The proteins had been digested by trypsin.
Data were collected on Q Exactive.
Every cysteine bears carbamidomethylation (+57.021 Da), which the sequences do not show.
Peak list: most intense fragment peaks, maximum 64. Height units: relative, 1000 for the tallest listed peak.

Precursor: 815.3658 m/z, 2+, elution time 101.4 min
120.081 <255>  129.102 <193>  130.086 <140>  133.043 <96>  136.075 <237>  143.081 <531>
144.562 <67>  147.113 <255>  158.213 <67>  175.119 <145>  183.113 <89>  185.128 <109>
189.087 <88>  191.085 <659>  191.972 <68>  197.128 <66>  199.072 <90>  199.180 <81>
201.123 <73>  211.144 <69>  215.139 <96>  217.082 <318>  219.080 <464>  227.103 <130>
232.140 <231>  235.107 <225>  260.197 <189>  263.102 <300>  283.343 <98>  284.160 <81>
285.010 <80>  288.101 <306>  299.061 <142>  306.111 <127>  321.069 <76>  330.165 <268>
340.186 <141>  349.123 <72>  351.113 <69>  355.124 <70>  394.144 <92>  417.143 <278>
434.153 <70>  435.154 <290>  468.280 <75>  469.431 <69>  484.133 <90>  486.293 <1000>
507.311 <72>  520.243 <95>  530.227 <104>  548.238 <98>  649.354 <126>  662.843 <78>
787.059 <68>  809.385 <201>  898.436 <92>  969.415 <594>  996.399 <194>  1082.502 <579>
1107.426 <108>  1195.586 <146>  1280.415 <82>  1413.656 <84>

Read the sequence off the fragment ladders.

Precursor at m/z 815.3658 and 2+, hence neutral mass 1628.717 Da.

Reading the y ions from the C-terminus, with water plus a proton (19.018) as the start:
y1 147.113: +128.095 = K
y2 260.197: +113.084 = L/I
y4 486.293: +226.096 = a gap that fits E + P (order open)
y5 649.354: +163.061 = Y
y6 809.385: +160.031 = C(+57.02)
y7 969.415: +160.030 = C(+57.02)
y8 1082.502: +113.087 = L/I
y9 1195.586: +113.084 = L/I
Last y -> MH+ (whole peptide): 434.14 = an open gap

b fragments, read from the N-terminus, starting with one proton (1.007):
b2 219.080: +218.073 = a gap that fits A + M(+15.99), or M + S (order open)
b3 306.111: +87.031 = S
b4 435.154: +129.043 = E
b5 548.238: +113.084 = L/I

Combined: [218.073]SELLCCY[226.096]LK. These steps give only the mass of each gap. Leu and Ile weigh the same, so both are written L.

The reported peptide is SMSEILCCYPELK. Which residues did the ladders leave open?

SM accounts for the 218.073 gap (calc. 218.073).
PE accounts for the 226.096 gap (calc. 226.095).
Whole peptide: calculated 1628.725 Da, measured 1628.717.

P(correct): 99%
Annotated peaks: 129.102: y_1-H2O+; 130.086: y_1-NH3+; 133.043: C(cam) immonium; 136.075: Y immonium; 147.113: y_1+; 189.087: internal SE-CO; 191.085: a_2+; 199.072: internal SE-H2O; 217.082: internal SE; 219.080: b_2+; 227.103: internal PE; 260.197: y_2+; 288.101: b_3-H2O+; 306.111: b_3+; 321.069: internal CC; 330.165: internal SEI; 340.186: internal PEL; 417.143: b_4-H2O+; 434.153: internal LCC; 435.154: b_4+; 468.280: y_4-H2O+; 484.133: internal CCY; 486.293: y_4+; 520.243: a_5+; 530.227: b_5-H2O+; 548.238: b_5+; 649.354: y_5+; 809.385: y_6+; 969.415: y_7+; 1082.502: y_8+; 1195.586: y_9+